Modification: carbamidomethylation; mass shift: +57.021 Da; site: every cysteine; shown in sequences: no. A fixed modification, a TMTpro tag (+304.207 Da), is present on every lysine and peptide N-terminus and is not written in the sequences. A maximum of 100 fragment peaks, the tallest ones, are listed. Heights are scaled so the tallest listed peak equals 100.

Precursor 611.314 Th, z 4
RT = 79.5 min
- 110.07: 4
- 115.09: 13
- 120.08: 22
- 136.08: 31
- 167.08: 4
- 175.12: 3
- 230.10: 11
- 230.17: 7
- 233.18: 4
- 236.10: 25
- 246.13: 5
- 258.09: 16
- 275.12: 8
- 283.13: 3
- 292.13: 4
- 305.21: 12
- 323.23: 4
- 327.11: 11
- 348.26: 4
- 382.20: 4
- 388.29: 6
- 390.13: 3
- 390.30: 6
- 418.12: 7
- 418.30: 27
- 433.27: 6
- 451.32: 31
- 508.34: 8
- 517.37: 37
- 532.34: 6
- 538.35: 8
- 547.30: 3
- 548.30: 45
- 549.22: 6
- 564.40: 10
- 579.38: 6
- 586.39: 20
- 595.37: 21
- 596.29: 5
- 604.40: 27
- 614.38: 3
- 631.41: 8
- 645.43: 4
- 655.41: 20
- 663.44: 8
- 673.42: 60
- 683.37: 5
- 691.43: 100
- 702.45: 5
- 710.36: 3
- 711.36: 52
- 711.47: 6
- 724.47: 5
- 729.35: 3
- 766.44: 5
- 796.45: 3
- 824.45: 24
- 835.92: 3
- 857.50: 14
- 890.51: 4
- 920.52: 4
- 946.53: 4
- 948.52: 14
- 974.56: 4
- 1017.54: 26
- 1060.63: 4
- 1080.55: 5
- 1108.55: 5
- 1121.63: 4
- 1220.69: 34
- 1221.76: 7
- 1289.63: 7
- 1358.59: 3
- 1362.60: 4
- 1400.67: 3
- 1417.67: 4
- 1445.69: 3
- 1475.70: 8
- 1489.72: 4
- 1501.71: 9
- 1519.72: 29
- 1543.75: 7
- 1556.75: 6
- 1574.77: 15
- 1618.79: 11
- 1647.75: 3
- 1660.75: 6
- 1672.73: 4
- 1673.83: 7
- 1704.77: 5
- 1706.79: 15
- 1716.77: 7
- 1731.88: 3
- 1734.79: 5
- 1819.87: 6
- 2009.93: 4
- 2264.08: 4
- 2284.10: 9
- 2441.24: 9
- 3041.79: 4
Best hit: GADYLVTEVENGGSLGSK + a calcium ion in place of two protons (+37.947 Da) (site open)
Confidence: 0.90
Peak annotations:
ion	m/z
immonium Y	136.08
intact tag	305.21
b(2)	433.27
y(1)	451.32
y(2)	538.35
b(3)	548.30
y(3)	595.37
a(4)	683.37
y(4)-NH3	691.43
b(4)	711.36
a(5)	796.45
b(5)	824.45
y(11)-H2O	1400.67
y(12)-H2O	1501.71
y(12)	1519.72
y(13)	1618.79
b(13)	1647.75
a(14)	1706.79
b(14)-H2O	1716.77
y(14)	1731.88
b(14)	1734.79

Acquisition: The sample comes from Rattus norvegicus. Experimental condition: material: hippocampus; time: aged (70 weeks old at start); tmt mix: ethanol gavage and water gavage rats; fraction: 21. Enzymatic digestion was performed using trypsin. Instrument | Q Exactive HF.